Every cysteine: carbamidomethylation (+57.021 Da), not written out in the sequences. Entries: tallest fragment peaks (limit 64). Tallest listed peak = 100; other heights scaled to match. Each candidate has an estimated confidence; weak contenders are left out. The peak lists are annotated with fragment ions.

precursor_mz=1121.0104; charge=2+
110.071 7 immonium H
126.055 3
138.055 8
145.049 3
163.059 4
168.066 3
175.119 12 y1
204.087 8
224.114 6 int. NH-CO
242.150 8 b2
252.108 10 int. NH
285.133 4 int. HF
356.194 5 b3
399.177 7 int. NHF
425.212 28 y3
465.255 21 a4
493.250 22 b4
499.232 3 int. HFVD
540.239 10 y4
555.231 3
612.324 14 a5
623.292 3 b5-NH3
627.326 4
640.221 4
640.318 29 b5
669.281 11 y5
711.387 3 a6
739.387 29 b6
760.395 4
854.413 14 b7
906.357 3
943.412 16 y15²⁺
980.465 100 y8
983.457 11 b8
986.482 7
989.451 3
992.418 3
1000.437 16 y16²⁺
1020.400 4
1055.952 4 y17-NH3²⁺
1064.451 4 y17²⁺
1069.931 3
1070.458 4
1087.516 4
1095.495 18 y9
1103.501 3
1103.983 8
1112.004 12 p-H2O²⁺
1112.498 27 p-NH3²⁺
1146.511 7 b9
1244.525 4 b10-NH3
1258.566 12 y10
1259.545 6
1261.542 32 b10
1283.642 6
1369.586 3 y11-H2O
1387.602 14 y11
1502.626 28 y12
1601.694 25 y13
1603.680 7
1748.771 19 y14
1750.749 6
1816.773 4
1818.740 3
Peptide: IQNHFVDEYDPTIEDSYR 99%
PTMs: none
Elemental formula: C99H141N25O35
Explained intensity: 83%
Bonds covered: 14 of 17
Precursor neutral mass: 2240.006 Da
Residues whose order the peaks leave open: P11-I13, S16-Y17

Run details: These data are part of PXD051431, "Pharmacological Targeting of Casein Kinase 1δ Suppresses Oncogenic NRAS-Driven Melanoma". Origin (species): Homo sapiens. Conditions of this sample: material: cells; treatment: bait: FLAG-S-USP46; extract: tandem affinity purification (anti-FLAG then S-protein). Digestion enzyme: trypsin. Instrument used: Q Exactive. Fragmentation used: HCD.